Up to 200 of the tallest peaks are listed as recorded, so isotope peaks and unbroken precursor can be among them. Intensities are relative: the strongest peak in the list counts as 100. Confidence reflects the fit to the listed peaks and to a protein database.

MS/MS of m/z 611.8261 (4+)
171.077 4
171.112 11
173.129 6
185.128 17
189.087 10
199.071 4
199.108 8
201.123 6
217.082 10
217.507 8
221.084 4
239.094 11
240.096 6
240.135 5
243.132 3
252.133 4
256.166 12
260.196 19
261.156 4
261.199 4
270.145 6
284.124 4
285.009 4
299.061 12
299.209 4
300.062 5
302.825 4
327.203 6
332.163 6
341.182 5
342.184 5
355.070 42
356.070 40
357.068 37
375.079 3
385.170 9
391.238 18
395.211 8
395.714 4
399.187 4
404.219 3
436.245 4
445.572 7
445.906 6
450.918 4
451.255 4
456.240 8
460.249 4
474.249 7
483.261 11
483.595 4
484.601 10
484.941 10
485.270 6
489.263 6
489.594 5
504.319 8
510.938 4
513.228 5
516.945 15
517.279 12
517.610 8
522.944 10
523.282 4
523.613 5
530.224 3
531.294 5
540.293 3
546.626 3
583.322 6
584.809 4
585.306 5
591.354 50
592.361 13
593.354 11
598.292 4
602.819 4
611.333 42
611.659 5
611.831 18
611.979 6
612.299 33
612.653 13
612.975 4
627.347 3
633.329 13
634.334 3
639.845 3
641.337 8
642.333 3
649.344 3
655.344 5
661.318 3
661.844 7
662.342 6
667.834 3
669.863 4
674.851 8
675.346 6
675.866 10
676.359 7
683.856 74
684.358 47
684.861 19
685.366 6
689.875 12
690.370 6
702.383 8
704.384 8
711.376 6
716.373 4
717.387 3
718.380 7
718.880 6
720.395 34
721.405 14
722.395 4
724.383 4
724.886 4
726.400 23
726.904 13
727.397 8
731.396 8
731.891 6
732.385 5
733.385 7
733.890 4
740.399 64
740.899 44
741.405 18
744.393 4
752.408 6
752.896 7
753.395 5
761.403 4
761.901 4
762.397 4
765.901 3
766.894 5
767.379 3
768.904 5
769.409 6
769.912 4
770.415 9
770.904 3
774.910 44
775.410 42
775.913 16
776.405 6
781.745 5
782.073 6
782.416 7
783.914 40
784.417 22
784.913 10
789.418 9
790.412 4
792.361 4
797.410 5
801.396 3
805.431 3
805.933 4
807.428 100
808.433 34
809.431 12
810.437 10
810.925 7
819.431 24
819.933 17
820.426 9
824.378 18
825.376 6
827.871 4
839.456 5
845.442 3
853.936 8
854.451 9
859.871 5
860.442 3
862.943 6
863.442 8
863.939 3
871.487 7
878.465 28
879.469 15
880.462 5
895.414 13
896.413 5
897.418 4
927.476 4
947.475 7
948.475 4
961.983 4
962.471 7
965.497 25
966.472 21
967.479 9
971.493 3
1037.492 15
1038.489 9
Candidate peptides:
#1 TPADQKKPRGTEGLSASESLMLK [99%]
Mods: none
Chemical formula: C103H178N30O36S
Error: +0.5 ppm
Share of listed intensity explained: 53%
Cleavages seen: 15 of 22
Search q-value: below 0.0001
Source protein: E3 ubiquitin-protein ligase MYCBP2 (Mycbp2, Q7TPH6)
Observed mass: 2443.275 Da
Order not shown by the fragments: K6-E12, L22-K23
Assigned peaks: 260.20 y2, 391.24 y3, 504.32 y4, 591.35 y5, 720.40 y6, 807.43 y7, 404.22 y7++, 878.47 y8, 965.50 y9, 781.75 y22+++, 199.11 b2, 270.15 b3, 385.17 b4, 513.23 b5, 655.34 b12++, 683.86 b13++, 456.24 b13+++, 740.40 b14++, 783.91 b15++, 522.94 b15+++, 819.43 b16++, 546.63 b16+++, 862.94 b17++, 927.48 b18++, 702.38 y6-H2O, 789.42 y7-H2O, 395.21 y7-H2O++, 947.48 y9-H2O, 474.25 y9-H2O++, 252.13 b3-H2O, 531.29 b10-H2O++, 674.85 b13-H2O++, 731.40 b14-H2O++, 774.91 b15-H2O++, 810.93 b16-NH3++, 853.94 b17-H2O++, 961.98 b19-H2O++, 962.47 b19-NH3++, 171.11 a2, 173.13 int LS-CO, 189.09 int SE-CO, 199.07 int SE-H2O, 201.12 int LS, 217.08 int SE, 284.12 int PAD, 332.16 int SLM, 598.29 int PRGTEG, 261.20 y2 M+1, 395.71 y7-H2O++ M+1, 523.28 b15+++ M+1, 523.61 b15+++ M+2, 592.36 y5 M+1, 684.36 b13++ M+1, 684.86 b13++ M+2, 685.37 b13++ M+3, 731.89 b14-H2O++ M+1, 740.90 b14++ M+1, 741.41 b14++ M+2, 775.41 b15-H2O++ M+1, 775.91 b15-H2O++ M+2, 782.07 y22+++ M+1, 784.42 b15++ M+1, 784.91 b15++ M+2, 808.43 y7 M+1, 809.43 y7 M+2, 810.44 y7 M+3, 819.93 b16++ M+1, 863.44 b17++ M+1, 863.94 b17++ M+2, 879.47 y8 M+1, 948.48 y9-H2O M+1

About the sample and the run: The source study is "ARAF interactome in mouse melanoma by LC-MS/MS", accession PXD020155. Derived from Mus musculus. Conditions of this sample: strain: NRAS-mutated mouse melanoma cells; material: cultured melanoma cells; medium: HAM F-12 with 10% fetal bovine serum; extract: anti-ARAF immunoprecipitation, on-bead tryptic digest. Cleaved with trypsin. Instrument: Q Exactive HF-X, HCD.